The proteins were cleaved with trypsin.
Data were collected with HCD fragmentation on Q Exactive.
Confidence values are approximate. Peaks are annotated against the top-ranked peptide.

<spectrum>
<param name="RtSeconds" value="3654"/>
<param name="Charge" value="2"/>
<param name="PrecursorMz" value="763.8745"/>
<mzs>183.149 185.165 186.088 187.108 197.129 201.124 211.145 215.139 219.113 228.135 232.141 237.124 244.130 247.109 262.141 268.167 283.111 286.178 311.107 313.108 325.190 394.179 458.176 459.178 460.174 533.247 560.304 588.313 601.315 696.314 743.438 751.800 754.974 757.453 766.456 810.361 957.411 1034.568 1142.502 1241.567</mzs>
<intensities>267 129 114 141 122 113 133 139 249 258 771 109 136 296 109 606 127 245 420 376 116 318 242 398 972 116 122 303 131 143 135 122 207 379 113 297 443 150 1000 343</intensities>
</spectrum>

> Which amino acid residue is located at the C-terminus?
R, that is, arginine.

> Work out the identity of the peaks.
232.141: y(2)
533.247: y(4)
696.314: y(5)
810.361: y(6)
957.411: y(7)
1142.502: y(9)
1241.567: y(10)
187.108: b(2)
286.178: b(3)
268.167: b(3)-H2O

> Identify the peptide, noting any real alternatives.
  VSVVGQFNYWDGR (almost certain)

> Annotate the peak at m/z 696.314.
m/z 696.314 represents y(5), namely the last 5 residues (YWDGR), charge 1+.

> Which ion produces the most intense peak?
The peak at m/z 1142.502 belongs to y(9), i.e. the last 9 residues (GQFNYWDGR), charge 1+.

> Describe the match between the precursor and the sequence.
+2.0 ppm, based on a calculated m/z of 763.8730.

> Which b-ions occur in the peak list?
b2 and b3.